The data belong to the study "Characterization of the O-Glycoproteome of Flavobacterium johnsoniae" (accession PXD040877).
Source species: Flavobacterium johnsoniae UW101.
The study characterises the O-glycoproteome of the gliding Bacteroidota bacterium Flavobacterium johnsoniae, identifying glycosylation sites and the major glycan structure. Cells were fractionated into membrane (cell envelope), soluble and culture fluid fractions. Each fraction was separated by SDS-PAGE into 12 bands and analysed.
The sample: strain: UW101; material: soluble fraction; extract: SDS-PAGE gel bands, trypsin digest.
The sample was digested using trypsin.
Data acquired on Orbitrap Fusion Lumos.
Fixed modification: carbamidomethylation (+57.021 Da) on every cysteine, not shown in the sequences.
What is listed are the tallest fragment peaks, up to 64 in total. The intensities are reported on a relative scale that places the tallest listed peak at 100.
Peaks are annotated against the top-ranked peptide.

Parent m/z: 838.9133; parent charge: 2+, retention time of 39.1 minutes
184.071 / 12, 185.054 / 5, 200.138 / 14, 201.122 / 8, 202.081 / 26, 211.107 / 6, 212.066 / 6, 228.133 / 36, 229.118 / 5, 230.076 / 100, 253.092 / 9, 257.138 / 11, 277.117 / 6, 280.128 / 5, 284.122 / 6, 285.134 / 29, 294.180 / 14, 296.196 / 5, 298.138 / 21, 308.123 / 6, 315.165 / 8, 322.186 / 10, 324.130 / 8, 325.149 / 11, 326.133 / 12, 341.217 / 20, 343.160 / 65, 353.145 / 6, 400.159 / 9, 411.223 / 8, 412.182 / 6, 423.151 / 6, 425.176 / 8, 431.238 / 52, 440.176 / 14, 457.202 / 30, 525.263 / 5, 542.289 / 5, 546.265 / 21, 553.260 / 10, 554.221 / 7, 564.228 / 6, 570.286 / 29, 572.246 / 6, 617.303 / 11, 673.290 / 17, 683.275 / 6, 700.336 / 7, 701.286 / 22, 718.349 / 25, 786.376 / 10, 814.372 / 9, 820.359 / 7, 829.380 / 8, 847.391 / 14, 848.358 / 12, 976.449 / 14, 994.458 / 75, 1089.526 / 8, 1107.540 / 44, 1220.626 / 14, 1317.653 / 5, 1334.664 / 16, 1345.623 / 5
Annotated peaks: 294.180: y2, 431.238: y3, 546.265: y4, 617.303: y5, 718.349: y6, 847.391: y7, 994.458: y8, 1107.540: y9, 1220.626: y10, 1334.664: y11, 230.076: b2, 343.160: b3, 457.202: b4, 570.286: b5, 700.336: y6-H2O, 829.380: y7-H2O, 976.449: y8-H2O, 1089.526: y9-H2O, 1317.653: y11-NH3, 212.066: b2-H2O, 325.149: b3-H2O, 326.133: b3-NH3, 440.176: b4-NH3, 553.260: b5-NH3, 202.081: a2, 315.165: a3, 542.289: a5, 200.138: internal-IN-CO, 201.122: internal-DI-CO, 228.133: internal-IN, 229.118: internal-DI, 253.092: internal-DH, 257.138: internal-HF-CO, 277.117: internal-FE, 285.134: internal-HF, 324.130: internal-ADH, 341.217: internal-INL, 400.159: internal-DHF, 425.176: internal-TADH
Best hit: NDINLIFETADHFK
Conf.: very strong, 99%
Could also be: none close
Formula: C76H113N19O24; Precursor error: -5.1 ppm; Backbone bonds with an ion: 11 of 13; Species: Flavobacterium johnsoniae; Neutral mass: 1675.812 Da